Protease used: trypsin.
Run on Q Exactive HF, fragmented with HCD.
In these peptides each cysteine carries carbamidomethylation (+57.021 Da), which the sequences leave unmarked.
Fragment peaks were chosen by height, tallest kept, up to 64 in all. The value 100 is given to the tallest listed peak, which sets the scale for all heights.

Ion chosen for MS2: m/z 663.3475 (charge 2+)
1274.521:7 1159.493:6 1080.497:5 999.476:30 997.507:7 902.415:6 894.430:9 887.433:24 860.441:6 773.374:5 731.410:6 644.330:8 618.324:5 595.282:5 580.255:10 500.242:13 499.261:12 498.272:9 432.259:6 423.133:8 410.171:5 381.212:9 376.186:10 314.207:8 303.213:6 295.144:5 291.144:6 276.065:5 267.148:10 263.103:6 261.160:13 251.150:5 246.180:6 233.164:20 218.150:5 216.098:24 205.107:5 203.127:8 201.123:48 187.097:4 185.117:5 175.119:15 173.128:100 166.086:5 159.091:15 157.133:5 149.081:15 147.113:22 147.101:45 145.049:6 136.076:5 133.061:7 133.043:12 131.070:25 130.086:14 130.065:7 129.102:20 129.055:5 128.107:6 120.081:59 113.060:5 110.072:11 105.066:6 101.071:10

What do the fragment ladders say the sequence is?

The precursor appears at m/z 663.3475 with charge 2+; its neutral mass is 1324.680 Da.

y ions in order from the C-terminus, measured from water plus a proton (19.018):
y1 147.113: +128.095 = K
y2 246.180: +99.067 = V
y3 432.259: +186.079 = W
y ion 618.324: +186.065 = a gap consistent with W, or A + D, or E + G
y ion 731.410: +113.086 = L/I
y ion 860.441: +129.031 = E
y ion 997.507: +137.066 = H
Step from the final y ion to the whole peptide (MH+): 328.18 = a gap, left open

b series | from N-terminus | start H+ (1.007):
b2 216.098: +215.091 = a gap consistent with N + T, or Q + S
b ion 595.282: +379.184 = a gap, left open
b ion 894.430: +299.148 = a gap consistent with L/I + W
Gap from the last b ion to MH+ - H2O: 413.25 = a gap, left open

Between the cleavages of b 216.098 and y 997.507, by the precursor mass: 113.09 = L/I

That gives {215.091}LHEL{186.065}WVK; these steps do not settle the rest. L is written for L/I.

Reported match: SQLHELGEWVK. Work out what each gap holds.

- SQ: calculated 215.091, observed 215.091
- GE: calculated 186.064, observed 186.065
Calculated mass 1324.678 Da; observed 1324.680 Da.

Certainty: 99%
Assignments: 147.11 -> y1; 246.18 -> y2; 432.26 -> y3; 618.32 -> y5; 731.41 -> y6; 860.44 -> y7; 997.51 -> y8; 499.26 -> y8^2+; 216.10 -> b2; 595.28 -> b5; 894.43 -> b8; 129.10 -> y1-18; 130.09 -> y1-17; 101.07 -> Imm-Q; 110.07 -> Imm-H; 159.09 -> Imm-W